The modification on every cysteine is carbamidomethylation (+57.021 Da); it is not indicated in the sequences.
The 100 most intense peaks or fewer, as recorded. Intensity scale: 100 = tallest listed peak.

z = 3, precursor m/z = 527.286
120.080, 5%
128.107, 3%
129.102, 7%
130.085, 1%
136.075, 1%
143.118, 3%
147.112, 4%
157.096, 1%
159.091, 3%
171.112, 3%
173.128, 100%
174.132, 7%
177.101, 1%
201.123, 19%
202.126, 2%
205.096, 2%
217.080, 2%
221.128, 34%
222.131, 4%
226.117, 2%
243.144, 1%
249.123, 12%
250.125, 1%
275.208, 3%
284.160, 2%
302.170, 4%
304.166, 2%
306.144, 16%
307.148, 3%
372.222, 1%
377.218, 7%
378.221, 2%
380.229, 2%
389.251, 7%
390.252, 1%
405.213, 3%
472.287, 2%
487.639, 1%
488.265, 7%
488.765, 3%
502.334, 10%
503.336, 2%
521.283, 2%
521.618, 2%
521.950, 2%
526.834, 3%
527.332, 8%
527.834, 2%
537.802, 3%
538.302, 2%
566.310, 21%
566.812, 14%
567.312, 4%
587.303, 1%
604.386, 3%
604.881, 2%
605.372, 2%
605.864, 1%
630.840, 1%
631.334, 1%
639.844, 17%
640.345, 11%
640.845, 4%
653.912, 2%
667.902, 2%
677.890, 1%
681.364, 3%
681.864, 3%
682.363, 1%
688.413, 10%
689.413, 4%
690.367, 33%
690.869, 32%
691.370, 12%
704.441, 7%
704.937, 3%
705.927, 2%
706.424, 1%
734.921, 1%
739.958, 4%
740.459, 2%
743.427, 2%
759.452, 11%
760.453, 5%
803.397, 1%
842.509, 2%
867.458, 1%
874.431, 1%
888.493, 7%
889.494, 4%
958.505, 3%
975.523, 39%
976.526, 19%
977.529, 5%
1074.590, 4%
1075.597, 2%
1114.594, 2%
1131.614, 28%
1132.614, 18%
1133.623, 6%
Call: SITFGVSEAWLNKK, secure
Modified residues: none
Formula: C73H114N18O21
Monoisotopic mass: 1578.8406 Da
Explained intensity: 89%
Order not fixed by the main ion series: S1-I2
Fragment matches:
ion	m/z
y1	147.112
y2	275.208
y3	389.251
y4	502.334
y5	688.413
y6	759.452
y6^2	380.229
y7	888.493
y8	975.523
y8^2	488.265
y9	1074.590
y9^2	537.802
y10	1131.614
y10^2	566.310
y11^2	639.844
y12^2	690.367
b2	201.123
b3	302.170
y1-18	129.102
y1-17	130.085
y3-17	372.222
y8-17	958.505
y10-17	1114.594
y11-18^2	630.840
y11-17^2	631.334
y12-18^2	681.364
b3-18	284.160
b8-18	803.397
b9-18	874.431
a2	173.128
prec-18^3	521.283
internal-GV	157.096
internal-FG-28	177.101
internal-FG	205.096
internal-SE	217.080
internal-TF-28	221.128
internal-NK	243.144
internal-TF	249.123
internal-FGV	304.166
internal-TFG	306.144
internal-TFGV	405.213
imm(F)	120.080
imm(W)	159.091
a2 iso1	174.132
b2 iso1	202.126
internal-TF-28 iso1	222.131
internal-TF iso1	250.125
internal-TFG iso1	307.148
y3 iso1	390.252
y8^2 iso1	488.765
y4 iso1	503.336
prec-18^3 iso1	521.618
prec-18^3 iso2	521.950
y9^2 iso1	538.302
y10^2 iso1	566.812
y10^2 iso2	567.312
y11^2 iso1	640.345
y11^2 iso2	640.845
y12-18^2 iso1	681.864
y12-18^2 iso2	682.363
y5 iso1	689.413
y12^2 iso1	690.869
y12^2 iso2	691.370
y6 iso1	760.453
y7 iso1	889.494
y8 iso1	976.526
y8 iso2	977.529
y9 iso1	1075.597
y10 iso1	1132.614
y10 iso2	1133.623

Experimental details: Digested with trypsin. Spectra were acquired by HCD fragmentation; the instrument was LTQ Orbitrap Elite.